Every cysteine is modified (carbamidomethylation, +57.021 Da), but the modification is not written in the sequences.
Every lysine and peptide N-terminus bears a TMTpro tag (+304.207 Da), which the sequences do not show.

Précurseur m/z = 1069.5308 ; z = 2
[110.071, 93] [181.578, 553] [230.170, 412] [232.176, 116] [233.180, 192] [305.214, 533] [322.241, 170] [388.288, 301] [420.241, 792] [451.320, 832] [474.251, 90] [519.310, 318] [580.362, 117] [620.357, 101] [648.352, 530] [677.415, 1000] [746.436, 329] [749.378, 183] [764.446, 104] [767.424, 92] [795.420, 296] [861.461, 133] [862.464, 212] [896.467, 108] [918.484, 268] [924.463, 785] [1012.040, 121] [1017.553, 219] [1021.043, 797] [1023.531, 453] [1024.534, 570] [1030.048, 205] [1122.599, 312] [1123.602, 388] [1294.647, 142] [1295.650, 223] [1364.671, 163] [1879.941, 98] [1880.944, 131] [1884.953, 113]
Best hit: DVEFEVVGDS(ph)PEK
Assignment confidence: confident, 99%
Other contenders: none
Elemental formula: C79[13C]14H147N16[15N]4O34P | Cleavages seen: 11 of 12 | Source protein: SUMO-activating enzyme subunit 2 (Uba2, Q9Z1F9) | Position in protein: 539-551 | Neutral mass: 2137.047 Da | Residues the ladder does not order: G8-D9
Fragment annotation:
mz,ion
677.415,y3
451.320,y1
420.241,b1
924.463,b5
1024.534,b6 M+1
305.214,whole tag
648.352,b3
1023.531,b6
1123.602,b7 M+1
746.436,y4-98
519.310,b2
1122.599,b7
795.420,b4
918.484,y6-98
1295.650,b9 M+1
1017.553,y7-98
1294.647,b9
861.461,y5-98
580.362,y2
896.467,a5
620.357,a3
767.424,a4

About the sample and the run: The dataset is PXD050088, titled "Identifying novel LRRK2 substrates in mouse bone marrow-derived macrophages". Material from Mus musculus was analysed. Sample details: material: bone marrow-derived macrophages. Cleavage enzyme: trypsin. Run on Orbitrap Eclipse, fragmented with HCD.